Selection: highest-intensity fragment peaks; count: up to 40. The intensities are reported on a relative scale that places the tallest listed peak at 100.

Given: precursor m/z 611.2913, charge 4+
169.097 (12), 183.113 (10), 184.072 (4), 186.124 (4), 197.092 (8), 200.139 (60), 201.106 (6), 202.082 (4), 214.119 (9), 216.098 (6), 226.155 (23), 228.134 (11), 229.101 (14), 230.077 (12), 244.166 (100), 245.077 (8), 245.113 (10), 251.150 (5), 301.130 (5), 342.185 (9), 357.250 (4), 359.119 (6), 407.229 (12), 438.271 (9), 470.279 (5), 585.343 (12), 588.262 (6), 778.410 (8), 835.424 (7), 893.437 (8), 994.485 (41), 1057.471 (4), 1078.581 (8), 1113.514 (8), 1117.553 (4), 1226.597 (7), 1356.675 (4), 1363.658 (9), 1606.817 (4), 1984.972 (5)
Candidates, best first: {"VNDETNYHLYDHNNKPMIPK": "probable"}
Molecular formula: C107H160N30O34S; Mass error: -3.0 ppm; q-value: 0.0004; From protein: Mediator of RNA polymerase II transcription subunit 4, putative (PF3D7_1465200, Q8IKI6); Position in protein: 264-283; Species: Plasmodium falciparum; Observed mass: 2441.136 Da; Stretches of unproven order: V1-N2, D3-E4, T5-Y7, H8-L9, Y10-D11, H12-K15, P16-M17, P19-K20
Identified fragments: 186.124 [a2], 197.092 [b2-NH3], 214.119 [b2], 226.155 [y2-H2O], 244.166 [y2], 342.185 [int(PMI)], 357.250 [y3], 359.119 [int(NDE)], 470.279 [y4-H2O], 585.343 [y5], 1078.581 [y9], 1356.675 [y11], 1606.817 [y13], 1984.972 [y16]
Probable co-eluting peptide: NITDSANVYPK/2 at m/z 611.31, with 228.134 [b2], 407.229 [y3], 778.410 [y7], 893.437 [y8], 994.485 [y9]

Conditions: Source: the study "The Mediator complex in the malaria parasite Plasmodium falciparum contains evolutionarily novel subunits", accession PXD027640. Sample species: Plasmodium falciparum 3D7. Recorded for this sample: strain: 3D7; genotype: PfMed31 HA-tagged; treatment: bait: PfMed31-HA. Proteins were subjected to digestion with trypsin. Run on Q Exactive.